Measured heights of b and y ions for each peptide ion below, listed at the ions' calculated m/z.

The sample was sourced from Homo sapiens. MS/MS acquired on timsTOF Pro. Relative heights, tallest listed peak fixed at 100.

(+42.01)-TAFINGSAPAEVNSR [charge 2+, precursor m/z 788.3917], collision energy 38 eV
215.103 ... 100 [b2]
362.171 ... 96 [b3]
475.255 ... 33 [b4]
972.479 ... 47 [b10]
1101.521 ... 44 [b11]
1101.528 ... 46 [y11]
1214.612 ... 47 [y12]
1361.681 ... 22 [y13]

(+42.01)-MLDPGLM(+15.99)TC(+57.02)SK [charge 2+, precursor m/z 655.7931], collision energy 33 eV
394.175 ... 74 [y3]
495.223 ... 67 [y4]
499.222 ... 100 [b4]
556.244 ... 88 [b5]
755.343 ... 85 [y6]

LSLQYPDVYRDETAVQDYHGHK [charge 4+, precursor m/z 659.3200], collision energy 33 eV
341.193 ... 38 [y3]
478.252 ... 18 [y4]
492.238 ... 39 [y8^2]
605.329 ... 50 [b5]
641.315 ... 51 [y5]
700.315 ... 45 [y12^2]
756.342 ... 48 [y6]
778.366 ... 68 [y13^2]
826.402 ... 49 [b14^2]
884.401 ... 100 [y7]
909.432 ... 70 [y15^2]
916.477 ... 59 [b8]
966.945 ... 21 [y16^2]
983.469 ... 34 [y8]
1015.472 ... 64 [y17^2]
1097.003 ... 53 [y18^2]
1147.540 ... 57 [b19^2]
1161.033 ... 47 [y19^2]

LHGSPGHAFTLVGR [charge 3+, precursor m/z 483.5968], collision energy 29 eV
275.143 ... 59 [b6^2]
331.209 ... 71 [y3]
545.341 ... 27 [y5]
599.820 ... 64 [y12^2]
692.409 ... 100 [y6]
763.446 ... 80 [y7]
1141.611 ... 45 [y11]

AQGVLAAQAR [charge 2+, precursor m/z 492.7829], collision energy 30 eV
246.156 ... 82 [y2]
257.124 ... 89 [b3]
445.252 ... 87 [y4]
516.289 ... 45 [y5]
629.373 ... 74 [y6]
728.441 ... 35 [y7]
785.463 ... 100 [y8]

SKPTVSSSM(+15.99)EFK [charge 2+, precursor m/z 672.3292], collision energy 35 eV
216.134 ... 100 [b2]
294.181 ... 85 [y2]
744.323 ... 53 [y6]
831.355 ... 100 [y7]
930.424 ... 31 [y8]
1031.471 ... 47 [y9]
1128.524 ... 95 [y10]